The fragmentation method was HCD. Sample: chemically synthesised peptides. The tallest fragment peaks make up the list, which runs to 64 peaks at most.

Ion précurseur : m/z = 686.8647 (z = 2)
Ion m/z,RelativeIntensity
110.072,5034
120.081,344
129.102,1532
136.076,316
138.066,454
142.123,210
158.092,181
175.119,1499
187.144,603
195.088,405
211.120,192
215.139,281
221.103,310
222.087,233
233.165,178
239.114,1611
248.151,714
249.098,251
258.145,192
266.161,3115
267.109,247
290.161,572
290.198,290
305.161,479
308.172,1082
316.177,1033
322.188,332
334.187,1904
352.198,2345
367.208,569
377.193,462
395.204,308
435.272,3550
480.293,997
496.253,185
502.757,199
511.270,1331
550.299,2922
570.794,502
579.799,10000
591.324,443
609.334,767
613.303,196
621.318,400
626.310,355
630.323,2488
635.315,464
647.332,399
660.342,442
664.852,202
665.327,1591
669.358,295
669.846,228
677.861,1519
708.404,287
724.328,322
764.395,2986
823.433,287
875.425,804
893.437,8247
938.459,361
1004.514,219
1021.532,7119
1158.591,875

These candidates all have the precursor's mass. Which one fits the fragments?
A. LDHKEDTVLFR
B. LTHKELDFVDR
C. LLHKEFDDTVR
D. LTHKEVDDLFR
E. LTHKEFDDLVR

Candidate D: LTHKEVDDLFR. Ion matches (b and y): 5 for A, 12 for B, 2 for C, 19 for D and 12 for E.

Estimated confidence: almost certain, 99%
Matched peaks: y1+ at 175.119; y2+ at 322.188; y3+ at 435.272; y4+ at 550.299; y5+ at 665.327; y6+ at 764.395; y7+ at 893.437; y8+ at 1021.532; y8++ at 511.270; y9+ at 1158.591; y9++ at 579.799; y10++ at 630.323; b2+ at 215.139; b3+ at 352.198; b4+ at 480.293; b5+ at 609.334; b6+ at 708.404; b7+ at 823.433; b8+ at 938.459; y1-NH3+ at 158.092; y2-NH3+ at 305.161; y7-H2O+ at 875.425; y8-NH3+ at 1004.514; y8-NH3++ at 502.757; y9-H2O++ at 570.794; y10-H2O++ at 621.318; b3-H2O+ at 334.187; b5-H2O+ at 591.324; a2+ at 187.144; precursor-H2O++ at 677.861; internal TH-CO at 211.120; internal TH-H2O at 221.103; internal TH at 239.114; internal KE at 258.145; internal HK at 266.161; internal THK at 367.208; internal HKE-H2O at 377.193; internal HKE at 395.204; internal THKE at 496.253; immonium H at 110.072; immonium F at 120.081